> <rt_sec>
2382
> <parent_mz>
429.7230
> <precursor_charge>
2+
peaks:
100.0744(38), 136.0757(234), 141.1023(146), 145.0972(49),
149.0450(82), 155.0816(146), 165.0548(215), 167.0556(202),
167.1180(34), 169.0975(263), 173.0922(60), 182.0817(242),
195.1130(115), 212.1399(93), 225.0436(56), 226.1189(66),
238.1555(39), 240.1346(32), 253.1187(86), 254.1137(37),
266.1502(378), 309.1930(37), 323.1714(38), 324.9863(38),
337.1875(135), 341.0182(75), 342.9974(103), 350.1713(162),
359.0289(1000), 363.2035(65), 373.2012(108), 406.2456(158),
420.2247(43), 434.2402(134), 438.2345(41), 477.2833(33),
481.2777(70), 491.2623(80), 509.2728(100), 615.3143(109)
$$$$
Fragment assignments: {"y1": 182.0817, "y2": 253.1187, "y3": 350.1713, "y6": 615.3143, "b2": 173.0922, "b5": 438.2345, "b6": 509.2728, "b2-H2O": 155.0816, "b3-H2O": 226.1189, "b4-H2O": 323.1714, "b5-H2O": 420.2247, "b6-H2O": 491.2623, "a2": 145.0972, "a6": 481.2777, "internal APA": 240.1346, "internal APP": 266.1502, "internal APPA": 337.1875, "internal PPAP": 363.2035, "internal PPAPA": 434.2402, "immonium Y": 136.0757}
Call: ATAPPAPAY (0.99)
PTMs: none
Calculated mass: 857.4283 Da
Precursor mass error: +3.6 ppm
Matched intensity: 44%
Backbone bonds with an ion: 6 of 8
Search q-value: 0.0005
Organism: Homo sapiens
Stretches of unproven order: A1-T2

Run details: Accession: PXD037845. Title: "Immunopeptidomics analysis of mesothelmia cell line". Source species: Homo sapiens. The spectra come from peptides that were not subjected to protease digestion. Run on Orbitrap Fusion.